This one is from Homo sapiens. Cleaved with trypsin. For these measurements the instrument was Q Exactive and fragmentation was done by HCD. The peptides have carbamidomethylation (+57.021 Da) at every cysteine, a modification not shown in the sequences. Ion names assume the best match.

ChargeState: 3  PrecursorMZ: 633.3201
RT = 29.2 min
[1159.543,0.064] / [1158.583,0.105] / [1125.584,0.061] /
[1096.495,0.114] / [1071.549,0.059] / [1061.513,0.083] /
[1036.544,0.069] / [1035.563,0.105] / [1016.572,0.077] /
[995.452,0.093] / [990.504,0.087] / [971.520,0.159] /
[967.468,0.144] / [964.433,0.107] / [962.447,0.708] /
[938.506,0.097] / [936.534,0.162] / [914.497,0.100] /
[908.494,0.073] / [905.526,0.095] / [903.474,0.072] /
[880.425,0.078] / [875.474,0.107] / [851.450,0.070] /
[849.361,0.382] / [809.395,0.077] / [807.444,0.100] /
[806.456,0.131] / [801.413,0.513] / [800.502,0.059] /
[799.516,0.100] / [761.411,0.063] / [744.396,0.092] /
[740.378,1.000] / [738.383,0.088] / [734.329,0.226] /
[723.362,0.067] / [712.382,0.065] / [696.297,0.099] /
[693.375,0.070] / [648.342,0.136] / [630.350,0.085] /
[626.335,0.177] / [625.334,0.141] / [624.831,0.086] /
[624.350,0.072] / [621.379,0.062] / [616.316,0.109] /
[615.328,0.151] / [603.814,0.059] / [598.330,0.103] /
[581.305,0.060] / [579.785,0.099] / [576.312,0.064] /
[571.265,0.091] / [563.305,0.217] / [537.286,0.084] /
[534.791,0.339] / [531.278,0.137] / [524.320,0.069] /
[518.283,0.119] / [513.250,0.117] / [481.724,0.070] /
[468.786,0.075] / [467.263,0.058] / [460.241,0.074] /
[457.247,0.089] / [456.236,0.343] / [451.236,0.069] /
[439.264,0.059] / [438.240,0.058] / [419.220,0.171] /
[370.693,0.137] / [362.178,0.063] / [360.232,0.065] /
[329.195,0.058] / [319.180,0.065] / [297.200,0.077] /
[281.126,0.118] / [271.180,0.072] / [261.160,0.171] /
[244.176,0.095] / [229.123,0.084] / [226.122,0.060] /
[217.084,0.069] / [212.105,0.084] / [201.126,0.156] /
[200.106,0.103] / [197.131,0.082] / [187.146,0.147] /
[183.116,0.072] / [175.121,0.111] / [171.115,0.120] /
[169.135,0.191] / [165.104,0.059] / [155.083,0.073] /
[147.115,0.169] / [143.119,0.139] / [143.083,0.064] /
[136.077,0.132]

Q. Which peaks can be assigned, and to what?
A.
m/z 175.121: y1 +R
m/z 319.180: y3 +GS
m/z 456.236: y4 +H
m/z 571.265: y5 +D
m/z 734.329: y6 +Y
m/z 849.361: y7 +D
m/z 962.447: y8 +L
m/z 481.724: y8^2
m/z 1061.513: y9 +V
m/z 579.785: y10^2 +P
m/z 513.250: b5
m/z 626.335: b6 +L
m/z 740.378: b7 +N
m/z 370.693: b7^2
m/z 419.220: b8^2 +P
m/z 362.178: b7-NH3^2
m/z 460.241: b9-NH3^2
m/z 712.382: a7
m/z 136.077: Imm-Y

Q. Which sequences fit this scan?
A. DRGPSLNPVLDYDHGSR [99%]

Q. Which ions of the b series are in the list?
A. b5, b6, b7 and b8.

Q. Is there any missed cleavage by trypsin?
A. Missed cleavages: 1; C-terminal to R2.

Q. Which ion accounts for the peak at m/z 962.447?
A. m/z 962.447 is y8: the last 8 residues (LDYDHGSR), charge 1+.